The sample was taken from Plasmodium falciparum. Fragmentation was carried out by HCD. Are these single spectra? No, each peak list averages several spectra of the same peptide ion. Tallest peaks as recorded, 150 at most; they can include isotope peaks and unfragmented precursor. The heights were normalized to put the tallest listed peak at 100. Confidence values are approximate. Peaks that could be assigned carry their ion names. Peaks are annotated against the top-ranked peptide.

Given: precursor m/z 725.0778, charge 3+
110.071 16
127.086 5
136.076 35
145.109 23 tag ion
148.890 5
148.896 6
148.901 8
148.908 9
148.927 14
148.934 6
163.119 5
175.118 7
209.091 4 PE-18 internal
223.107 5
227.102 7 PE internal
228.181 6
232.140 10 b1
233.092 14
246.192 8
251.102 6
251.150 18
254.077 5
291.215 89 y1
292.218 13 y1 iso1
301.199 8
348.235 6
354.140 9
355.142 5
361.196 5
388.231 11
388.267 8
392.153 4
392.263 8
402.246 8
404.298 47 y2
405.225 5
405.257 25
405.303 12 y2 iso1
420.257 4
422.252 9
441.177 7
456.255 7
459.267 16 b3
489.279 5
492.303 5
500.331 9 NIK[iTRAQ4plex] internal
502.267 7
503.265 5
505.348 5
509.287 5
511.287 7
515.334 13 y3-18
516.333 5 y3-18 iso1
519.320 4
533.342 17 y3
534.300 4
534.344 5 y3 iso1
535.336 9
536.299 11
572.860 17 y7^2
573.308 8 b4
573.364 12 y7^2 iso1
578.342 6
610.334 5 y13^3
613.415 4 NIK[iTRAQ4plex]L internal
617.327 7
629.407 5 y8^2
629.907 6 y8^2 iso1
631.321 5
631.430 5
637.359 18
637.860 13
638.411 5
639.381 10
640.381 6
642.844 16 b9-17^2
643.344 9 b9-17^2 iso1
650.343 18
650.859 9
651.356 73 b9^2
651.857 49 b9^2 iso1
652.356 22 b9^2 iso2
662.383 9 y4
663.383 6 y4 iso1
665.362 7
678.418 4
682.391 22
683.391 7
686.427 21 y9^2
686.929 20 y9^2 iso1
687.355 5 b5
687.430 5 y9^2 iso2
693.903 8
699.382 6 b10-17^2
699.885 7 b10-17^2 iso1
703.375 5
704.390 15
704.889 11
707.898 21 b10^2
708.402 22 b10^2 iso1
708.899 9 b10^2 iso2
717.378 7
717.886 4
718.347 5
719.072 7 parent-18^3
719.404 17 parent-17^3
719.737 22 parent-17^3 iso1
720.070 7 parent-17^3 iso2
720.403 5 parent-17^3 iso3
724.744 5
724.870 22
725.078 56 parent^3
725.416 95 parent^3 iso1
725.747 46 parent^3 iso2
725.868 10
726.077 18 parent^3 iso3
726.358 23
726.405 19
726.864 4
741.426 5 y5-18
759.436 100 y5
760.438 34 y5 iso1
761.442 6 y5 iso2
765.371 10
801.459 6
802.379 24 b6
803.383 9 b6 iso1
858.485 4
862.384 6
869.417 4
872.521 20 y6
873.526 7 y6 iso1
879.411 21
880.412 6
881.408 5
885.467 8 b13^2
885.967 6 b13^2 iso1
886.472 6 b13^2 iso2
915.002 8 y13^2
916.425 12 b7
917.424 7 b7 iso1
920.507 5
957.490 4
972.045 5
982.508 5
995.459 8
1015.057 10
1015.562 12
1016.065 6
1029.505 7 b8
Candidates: {"[iTRAQ4plex]-SINNNDNIK[iTRAQ4plex]LPEEIK[iTRAQ4plex]": "99%"}
Modified residues: an iTRAQ 4-plex tag on the N-terminus, an iTRAQ 4-plex tag on K9 and an iTRAQ 4-plex tag on K15; Chemical formula: C86[13C]9H161N24[15N]3O30; Bonds covered: 14 of 14; Residues the ladder does not order: none